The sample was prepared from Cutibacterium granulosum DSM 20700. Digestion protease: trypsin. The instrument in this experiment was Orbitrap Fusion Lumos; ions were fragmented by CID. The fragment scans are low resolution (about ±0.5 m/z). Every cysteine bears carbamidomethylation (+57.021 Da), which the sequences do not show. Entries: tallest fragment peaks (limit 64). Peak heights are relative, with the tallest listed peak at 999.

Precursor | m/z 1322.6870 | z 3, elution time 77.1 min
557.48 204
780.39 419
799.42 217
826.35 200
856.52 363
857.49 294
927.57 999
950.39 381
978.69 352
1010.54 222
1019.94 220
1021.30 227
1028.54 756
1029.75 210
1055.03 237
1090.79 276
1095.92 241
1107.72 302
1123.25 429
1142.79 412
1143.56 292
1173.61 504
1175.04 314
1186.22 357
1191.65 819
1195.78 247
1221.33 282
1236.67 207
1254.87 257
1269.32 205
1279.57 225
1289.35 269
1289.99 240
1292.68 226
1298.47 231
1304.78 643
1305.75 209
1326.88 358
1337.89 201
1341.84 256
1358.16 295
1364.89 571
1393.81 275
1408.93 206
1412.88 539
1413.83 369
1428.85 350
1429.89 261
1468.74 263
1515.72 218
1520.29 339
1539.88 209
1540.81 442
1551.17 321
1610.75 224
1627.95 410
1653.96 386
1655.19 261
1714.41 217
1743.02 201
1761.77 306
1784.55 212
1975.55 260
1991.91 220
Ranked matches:
1. FAIVDDQPQGAPGNLKPLIFN(deam)TAQSSFEAGYLAAALTK picked at isotope +1 (prob. 0.30)
2. FAIVDDQPQGAPGNLKPLIFN(deam)TAQ(deam)SSFEAGYLAAALTK (prob. 0.20)
3. FAIVDDQPQGAPGN(deam)LKPLIFN(deam)TAQSSFEAGYLAAALTK (prob. 0.10)
4. FAIVDDQPQGAPGNLKPLIFNTAQ(deam)SSFEAGYLAAALTK picked at isotope +1 (prob. 0.10)
Precursor neutral mass: 3965.039 Da (M+1 peak)
Matched peaks, assuming the first:
557.48 204 y6-17
780.39 419 ?
799.42 217 ?
826.35 200 ?
856.52 363 ?
857.49 294 ?
927.57 999 ?
950.39 381 ?
978.69 352 y10
1010.54 222 ?
1019.94 220 ?
1021.30 227 ?
1028.54 756 ?
1029.75 210 ?
1055.03 237 ?
1090.79 276 ?
1095.92 241 ?
1107.72 302 y11
1123.25 429 ?
1142.79 412 b11
1143.56 292 ?
1173.61 504 ?
1175.04 314 ?
1186.22 357 ?
1191.65 819 ?
1195.78 247 ?
1221.33 282 ?
1236.67 207 y12-18
1254.87 257 y12
1269.32 205 b24^2 or y24-18^2
1279.57 225 ?
1289.35 269 ?
1289.99 240 ?
1292.68 226 ?
1298.47 231 ?
1304.78 643 ?
1305.75 209 ?
1326.88 358 ?
1337.89 201 ?
1341.84 256 y13
1358.16 295 ?
1364.89 571 ?
1393.81 275 b14-17
1408.93 206 ?
1412.88 539 ?
1413.83 369 ?
1428.85 350 y14
1429.89 261 ?
1468.74 263 ?
1515.72 218 ?
1520.29 339 ?
1539.88 209 y15-17
1540.81 442 y30^2
1551.17 321 ?
1610.75 224 ?
1627.95 410 y16
1653.96 386 ?
1655.19 261 ?
1714.41 217 ?
1743.02 201 ?
1761.77 306 ?
1784.55 212 ?
1975.55 260 ?
1991.91 220 ?